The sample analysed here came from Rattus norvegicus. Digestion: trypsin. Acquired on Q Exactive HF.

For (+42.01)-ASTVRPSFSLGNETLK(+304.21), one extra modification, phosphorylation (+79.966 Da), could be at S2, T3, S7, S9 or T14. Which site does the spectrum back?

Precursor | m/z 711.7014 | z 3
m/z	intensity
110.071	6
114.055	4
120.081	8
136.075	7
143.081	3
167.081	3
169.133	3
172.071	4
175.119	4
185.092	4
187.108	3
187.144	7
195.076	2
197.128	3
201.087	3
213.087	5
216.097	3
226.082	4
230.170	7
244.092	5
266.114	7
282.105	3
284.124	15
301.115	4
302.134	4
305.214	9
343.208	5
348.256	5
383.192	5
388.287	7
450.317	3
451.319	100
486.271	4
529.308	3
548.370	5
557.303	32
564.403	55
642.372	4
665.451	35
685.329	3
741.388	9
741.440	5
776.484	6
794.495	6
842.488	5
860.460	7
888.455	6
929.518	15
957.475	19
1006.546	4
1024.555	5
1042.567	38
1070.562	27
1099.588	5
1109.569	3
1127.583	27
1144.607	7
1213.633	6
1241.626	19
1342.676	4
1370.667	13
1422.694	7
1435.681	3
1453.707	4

Result: site S9, (+42.01)-ASTVRPSFS(+79.97)LGNETLK(+304.21). The assignment to S9 agrees with b7 at 741.388 and b8 at 888.455, while the assignment to S7 does not. S9 accounts for y3 at 665.451 and y4 at 794.495, which T14 cannot do. Checked against b5 at 557.303, b7 at 741.388 and b8 at 888.455: S9 fits, no fit for T3.

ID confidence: near certain, 99%
Marked peaks: y1 = 451.32, y2 = 564.40, y3 = 665.45, y4 = 794.50, b1 = 114.06, b2 = 201.09, b3 = 302.13, b5 = 557.30, b7 = 741.39, b8 = 888.46, y4-H2O = 776.48, b3-H2O = 284.12, b4-H2O = 383.19, b9-H3PO4 = 957.48, b10-H3PO4 = 1070.56, b11-H3PO4 = 1127.58, b12-H3PO4 = 1241.63, b13-H3PO4 = 1370.67, a5 = 529.31, a8 = 860.46, internal PS-H2O = 167.08, internal GN = 172.07, internal PS = 185.09, internal NE-CO = 216.10, internal NE-H2O = 226.08, internal NE = 244.09, internal GNE = 301.12, imm F = 120.08, cleaved tag = 305.21